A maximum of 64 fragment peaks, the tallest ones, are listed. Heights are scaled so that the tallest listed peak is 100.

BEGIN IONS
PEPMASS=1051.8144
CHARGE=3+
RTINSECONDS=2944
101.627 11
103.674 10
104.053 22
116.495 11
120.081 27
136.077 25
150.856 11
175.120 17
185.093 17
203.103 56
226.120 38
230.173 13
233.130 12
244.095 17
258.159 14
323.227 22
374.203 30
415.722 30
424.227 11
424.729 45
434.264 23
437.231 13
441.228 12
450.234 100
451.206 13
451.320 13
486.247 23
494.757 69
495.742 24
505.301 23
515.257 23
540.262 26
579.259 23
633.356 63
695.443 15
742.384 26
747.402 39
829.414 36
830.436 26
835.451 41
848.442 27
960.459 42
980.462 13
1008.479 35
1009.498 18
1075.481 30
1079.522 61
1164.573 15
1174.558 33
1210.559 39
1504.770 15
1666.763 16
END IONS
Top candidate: (+304.21)-EAQNTC(+57.02)AMLTTFNEVDMSNIQEM(+15.99)R
Certainty: 0.85
Close rivals: n/a
Theoretical neutral mass: 3152.4207 Da
Precursor mass error: +0.2 ppm
Matched intensity: 41%
Bonds covered: 11 of 23
Protein: Dihydrolipoyllysine-residue succinyltransferase component of 2-oxoglutarate dehydrogenase complex, mitochondrial (Dlst, Q9D2G2)
Protein positions: 241-264
Observed mass: 3152.421 Da
Residues whose order the peaks leave open: L9-I20, E22-M23
Marked peaks:
m/z 104.053: Imm-M
m/z 120.081: Imm-F
m/z 175.120: y1
m/z 258.159: y2-64
m/z 434.264: b1
m/z 451.206: y3
m/z 505.301: b2
m/z 515.257: y4-64
m/z 579.259: y4
m/z 633.356: b3
m/z 742.384: y6-64
m/z 747.402: b4
m/z 830.436: b5-18
m/z 848.442: b5
m/z 960.459: y8-64
m/z 1008.479: b6
m/z 1079.522: b7
m/z 1174.558: y10-64
m/z 1210.559: b8

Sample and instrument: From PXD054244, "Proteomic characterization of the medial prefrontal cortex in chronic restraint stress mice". Species: Mus musculus. Conditions of this sample: material: medial prefrontal cortex. Protease for the digest: trypsin. Spectrometer: Orbitrap Fusion Lumos.